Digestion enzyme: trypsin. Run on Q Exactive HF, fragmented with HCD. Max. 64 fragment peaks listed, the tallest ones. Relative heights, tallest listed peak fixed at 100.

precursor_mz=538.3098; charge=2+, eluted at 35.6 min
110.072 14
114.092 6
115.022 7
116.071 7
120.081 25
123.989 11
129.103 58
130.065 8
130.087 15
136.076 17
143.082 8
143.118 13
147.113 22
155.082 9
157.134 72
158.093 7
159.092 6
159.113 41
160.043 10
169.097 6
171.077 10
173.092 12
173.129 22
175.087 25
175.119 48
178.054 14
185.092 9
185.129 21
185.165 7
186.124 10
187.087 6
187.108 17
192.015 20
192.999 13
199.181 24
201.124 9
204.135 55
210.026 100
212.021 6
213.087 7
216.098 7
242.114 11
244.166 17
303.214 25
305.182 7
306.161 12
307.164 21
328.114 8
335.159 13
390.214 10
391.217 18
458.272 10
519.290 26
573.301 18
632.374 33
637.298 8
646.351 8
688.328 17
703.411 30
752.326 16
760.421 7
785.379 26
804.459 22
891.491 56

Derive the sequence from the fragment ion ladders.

A neutral mass of 1074.605 Da follows from the precursor at m/z 538.3098 with charge 2+.

y ions in order from the C-terminus, measured from water plus a proton (19.018):
y1 175.119: +156.101 = R
y2 303.214: +128.095 = K
y4 519.290: +216.076 = a gap that could be D + T, or E + S
y5 632.374: +113.084 = L/I
y6 703.411: +71.037 = A
y7 804.459: +101.048 = T
y8 891.491: +87.032 = S
Subtracting the last y ion from MH+: 184.12 = a gap that could be A + L/I

The steps fix [184.12]STAL[216.076]KR, where a mass stands for residues that they leave open. I and L are not distinguished.

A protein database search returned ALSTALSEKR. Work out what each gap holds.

AL accounts for the 184.12 gap (calc. 184.121).
SE accounts for the 216.076 gap (calc. 216.075).
Peptide mass: 1074.603 Da (calculated).

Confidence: 0.99
Fragment assignments: y1+ +R at 175.119 | y2+ +K at 303.214 | y4+ +SE at 519.290 | y5+ +L at 632.374 | y6+ +A at 703.411 | y7+ +T at 804.459 | y8+ +S at 891.491 | b2+ +AL at 185.129 | y1-NH3+ at 158.093 | a2+ at 157.134 | a3+ at 244.166